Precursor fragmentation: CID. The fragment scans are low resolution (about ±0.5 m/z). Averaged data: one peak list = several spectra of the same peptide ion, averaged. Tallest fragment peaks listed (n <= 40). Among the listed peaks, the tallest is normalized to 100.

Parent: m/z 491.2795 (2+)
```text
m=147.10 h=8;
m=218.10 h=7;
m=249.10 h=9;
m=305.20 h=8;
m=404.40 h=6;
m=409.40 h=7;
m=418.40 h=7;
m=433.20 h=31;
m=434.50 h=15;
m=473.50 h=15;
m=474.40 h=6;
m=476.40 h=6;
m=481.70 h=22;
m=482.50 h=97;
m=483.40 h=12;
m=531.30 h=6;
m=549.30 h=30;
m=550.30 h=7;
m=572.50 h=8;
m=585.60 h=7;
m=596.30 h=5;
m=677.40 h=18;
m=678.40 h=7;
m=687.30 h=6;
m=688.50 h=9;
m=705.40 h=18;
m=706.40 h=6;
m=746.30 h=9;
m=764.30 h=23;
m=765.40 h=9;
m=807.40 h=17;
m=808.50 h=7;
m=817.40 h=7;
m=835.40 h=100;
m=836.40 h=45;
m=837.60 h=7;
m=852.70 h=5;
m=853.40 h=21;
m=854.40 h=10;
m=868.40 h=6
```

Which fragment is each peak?
147.10 y1, 218.10 y2, 249.10 a2, 305.20 y3, 433.20 b3, 482.50 prec-18^2, 531.30 y5-18, 549.30 y5, 550.30 y5 isotope, 677.40 b5, 678.40 b5 isotope, 687.30 y6-18, 705.40 y6, 706.40 y6 isotope, 746.30 b6-18, 764.30 b6, 765.40 b6 isotope, 807.40 a7, 817.40 b7-18, 835.40 b7, 836.40 b7 isotope, 868.40 y7

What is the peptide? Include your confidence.
LYRPFSAK
Reliability: 99%
Next best: nothing close

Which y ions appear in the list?
y1, y2, y3, y5, y6 and y7.

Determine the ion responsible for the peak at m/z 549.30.
m/z 549.30: y5, the last 5 residues (PFSAK), charge 1+.

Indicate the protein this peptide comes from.
Probable pyruvate-flavodoxin oxidoreductase (ydbK, P52647), residues 300 to 307.